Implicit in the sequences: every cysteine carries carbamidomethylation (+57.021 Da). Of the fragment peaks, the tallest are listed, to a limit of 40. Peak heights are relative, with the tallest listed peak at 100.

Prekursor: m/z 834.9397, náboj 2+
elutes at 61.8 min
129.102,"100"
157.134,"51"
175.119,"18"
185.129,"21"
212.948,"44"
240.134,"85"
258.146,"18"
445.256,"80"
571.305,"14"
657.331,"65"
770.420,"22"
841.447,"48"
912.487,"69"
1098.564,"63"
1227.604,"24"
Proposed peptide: AIEKEWAALPDAAQR (very strong)
Modifications: none
Formula: C74H117N21O23
Precursor mass error: +1.0 ppm
Intensity explained: 80%
Backbone bonds with an ion: 9 of 14
Measured neutral mass: 1667.865 Da
Matched peaks: 240.13 -> internal-EK-H2O, 445.26 -> y(4), 912.49 -> y(9), 657.33 -> y(6), 1098.56 -> y(10), 157.13 -> a(2), 841.45 -> y(8), 1227.60 -> y(11), 770.42 -> y(7), 185.13 -> b(2), 258.15 -> internal-EK, 175.12 -> y(1), 571.31 -> b(5)

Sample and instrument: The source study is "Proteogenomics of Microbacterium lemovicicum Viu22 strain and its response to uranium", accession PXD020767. The analysed material came from Microbacterium sp. LEw-1055. The digesting enzyme was trypsin. MS used: Q Exactive HF.